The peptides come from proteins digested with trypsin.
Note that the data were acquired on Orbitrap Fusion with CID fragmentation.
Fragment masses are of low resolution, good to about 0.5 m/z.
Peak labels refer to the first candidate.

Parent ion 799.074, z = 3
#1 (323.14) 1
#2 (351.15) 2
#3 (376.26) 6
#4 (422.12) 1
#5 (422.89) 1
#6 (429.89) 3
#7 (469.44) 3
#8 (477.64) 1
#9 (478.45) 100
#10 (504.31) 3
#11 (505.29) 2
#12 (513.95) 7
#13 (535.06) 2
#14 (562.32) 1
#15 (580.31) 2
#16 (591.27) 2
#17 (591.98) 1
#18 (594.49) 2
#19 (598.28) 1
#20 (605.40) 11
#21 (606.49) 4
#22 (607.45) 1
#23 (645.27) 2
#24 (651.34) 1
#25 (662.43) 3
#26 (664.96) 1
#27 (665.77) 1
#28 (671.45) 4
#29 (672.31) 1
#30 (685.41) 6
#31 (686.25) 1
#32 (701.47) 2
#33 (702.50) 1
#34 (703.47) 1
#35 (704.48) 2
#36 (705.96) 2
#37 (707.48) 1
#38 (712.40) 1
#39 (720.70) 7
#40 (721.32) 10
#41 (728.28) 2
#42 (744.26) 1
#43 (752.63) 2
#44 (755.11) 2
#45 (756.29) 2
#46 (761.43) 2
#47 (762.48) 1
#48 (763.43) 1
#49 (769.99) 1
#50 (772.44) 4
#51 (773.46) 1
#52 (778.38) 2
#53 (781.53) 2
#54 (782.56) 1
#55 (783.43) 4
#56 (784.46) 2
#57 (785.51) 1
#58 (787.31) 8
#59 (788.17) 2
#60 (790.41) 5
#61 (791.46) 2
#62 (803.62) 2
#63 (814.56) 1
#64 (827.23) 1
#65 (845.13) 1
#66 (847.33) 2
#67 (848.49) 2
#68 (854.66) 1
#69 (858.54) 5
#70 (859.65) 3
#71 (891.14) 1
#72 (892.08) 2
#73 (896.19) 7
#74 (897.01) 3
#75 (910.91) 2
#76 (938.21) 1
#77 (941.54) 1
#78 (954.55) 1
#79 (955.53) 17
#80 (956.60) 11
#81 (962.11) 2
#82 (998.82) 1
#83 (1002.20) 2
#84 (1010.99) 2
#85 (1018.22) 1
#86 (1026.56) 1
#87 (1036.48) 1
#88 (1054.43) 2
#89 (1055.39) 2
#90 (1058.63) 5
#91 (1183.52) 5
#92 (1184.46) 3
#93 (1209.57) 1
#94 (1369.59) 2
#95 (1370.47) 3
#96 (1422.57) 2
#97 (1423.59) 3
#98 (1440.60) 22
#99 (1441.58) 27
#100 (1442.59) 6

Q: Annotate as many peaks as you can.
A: 376.26 is y1 +K[TMT6plex] | 504.31 is y2 +Q | 605.40 is y3 +T | 858.54 is y6 +PGV | 429.89 is y6^2 | 955.53 is y7 +P | 478.45 is y7^2 | 513.95 is y8^2 +A | 671.45 is y10^2 +EW | 790.41 is b7 | 1183.52 is b10 +TYE | 1369.59 is b11 +W | 685.41 is b11^2 | 1440.60 is b12 +A | 662.43 is y10-18^2 | 772.44 is b7-18 | 606.49 is y3 isotope | 773.46 is b7-18 isotope | 791.46 is b7 isotope | 859.65 is y6 isotope | 956.60 is y7 isotope | 1184.46 is b10 isotope

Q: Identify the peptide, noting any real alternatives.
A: DPTFDTITYEWAPPGVTQK[TMT6plex] (confident, 99%)

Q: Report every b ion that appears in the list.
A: b7, b10, b11 and b12.

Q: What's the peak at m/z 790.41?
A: The ion b7 accounts for m/z 790.41: the first 7 residues (DPTFDTI), charge 1+.

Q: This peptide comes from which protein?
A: LIM and cysteine-rich domains protein 1 (LMCD1, Q9NZU5), residues 110 to 128.